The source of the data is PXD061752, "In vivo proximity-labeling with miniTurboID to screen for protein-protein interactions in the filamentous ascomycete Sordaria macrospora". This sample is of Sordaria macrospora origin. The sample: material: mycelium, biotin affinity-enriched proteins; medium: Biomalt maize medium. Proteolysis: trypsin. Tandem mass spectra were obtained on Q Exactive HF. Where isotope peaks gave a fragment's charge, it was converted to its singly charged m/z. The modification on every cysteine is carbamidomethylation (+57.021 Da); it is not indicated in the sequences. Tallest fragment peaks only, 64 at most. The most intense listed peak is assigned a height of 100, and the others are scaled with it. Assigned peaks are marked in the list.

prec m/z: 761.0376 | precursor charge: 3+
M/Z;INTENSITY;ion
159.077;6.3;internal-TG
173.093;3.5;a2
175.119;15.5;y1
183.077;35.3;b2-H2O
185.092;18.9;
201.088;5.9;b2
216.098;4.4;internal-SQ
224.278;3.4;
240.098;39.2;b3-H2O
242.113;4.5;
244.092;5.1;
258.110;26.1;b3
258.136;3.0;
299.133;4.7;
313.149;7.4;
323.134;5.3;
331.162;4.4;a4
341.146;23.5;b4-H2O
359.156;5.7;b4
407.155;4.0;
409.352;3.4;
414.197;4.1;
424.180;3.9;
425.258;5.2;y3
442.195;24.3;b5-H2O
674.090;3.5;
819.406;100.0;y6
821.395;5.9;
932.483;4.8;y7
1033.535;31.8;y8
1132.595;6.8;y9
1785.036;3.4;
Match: [Formyl]-ATGTTGTGSASQTVTIPCHHIR [toss-up]
Precursor neutral mass: 2280.091 Da